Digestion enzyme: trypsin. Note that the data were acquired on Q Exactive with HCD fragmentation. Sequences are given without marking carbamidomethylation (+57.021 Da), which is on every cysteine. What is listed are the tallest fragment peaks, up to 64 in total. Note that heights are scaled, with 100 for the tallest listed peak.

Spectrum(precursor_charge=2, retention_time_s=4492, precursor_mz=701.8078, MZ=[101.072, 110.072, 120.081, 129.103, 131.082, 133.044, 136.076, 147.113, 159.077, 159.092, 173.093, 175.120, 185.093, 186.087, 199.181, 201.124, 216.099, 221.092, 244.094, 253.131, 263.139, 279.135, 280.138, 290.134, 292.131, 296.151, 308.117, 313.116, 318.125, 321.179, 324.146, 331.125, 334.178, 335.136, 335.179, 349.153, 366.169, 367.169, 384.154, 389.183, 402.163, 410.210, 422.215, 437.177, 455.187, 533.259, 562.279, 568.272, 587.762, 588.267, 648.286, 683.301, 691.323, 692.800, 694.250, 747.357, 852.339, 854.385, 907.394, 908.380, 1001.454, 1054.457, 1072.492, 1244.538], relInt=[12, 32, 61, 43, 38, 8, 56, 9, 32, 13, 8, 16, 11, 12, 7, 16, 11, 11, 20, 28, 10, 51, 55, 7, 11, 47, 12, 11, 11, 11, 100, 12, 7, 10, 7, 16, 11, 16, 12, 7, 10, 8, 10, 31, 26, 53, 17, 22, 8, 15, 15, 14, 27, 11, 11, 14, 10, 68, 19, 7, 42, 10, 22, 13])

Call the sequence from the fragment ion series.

Converting the precursor at m/z 701.8078 (2+) to neutral mass gives 1401.601 Da.

Starting from water plus a proton (19.018), the y series reads from the C-terminus:
y1 147.113: +128.095 = K
y3 321.179: +174.066 = maybe S + S
y5 533.259: +212.080 = a gap, perhaps D + P
y6 648.286: +115.027 = D
y7 747.357: +99.071 = V
y8 907.394: +160.037 = C(+57.02)
y9 1054.457: +147.063 = F
Beyond the last y ion, up to the whole peptide (MH+): 348.15 = an unread stretch

b ladder from the N-terminus, baseline proton = 1.007:
b2 186.087: +185.080 = a gap, perhaps A + N, or G + Q
b3 349.153: +163.066 = Y

That gives {185.080}YFCVD{212.080}{174.066}K; these steps do not settle the rest.

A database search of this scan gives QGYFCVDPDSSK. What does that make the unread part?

185.080 = QG (calculated 185.080)
212.080 = PD (calculated 212.080)
174.066 = SS (calculated 174.064)
Peptide mass: 1401.587 Da (calculated).

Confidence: 99%
Peak labels: 147.11 -> y1 | 321.18 -> y3 | 533.26 -> y5 | 648.29 -> y6 | 747.36 -> y7 | 907.39 -> y8 | 1054.46 -> y9 | 186.09 -> b2 | 349.15 -> b3 | 129.10 -> y1-H2O | 852.34 -> b7-H2O | 101.07 -> a1 | 692.80 -> p-H2O 2+ | 120.08 -> imm F | 133.04 -> imm C(cam) | 136.08 -> imm Y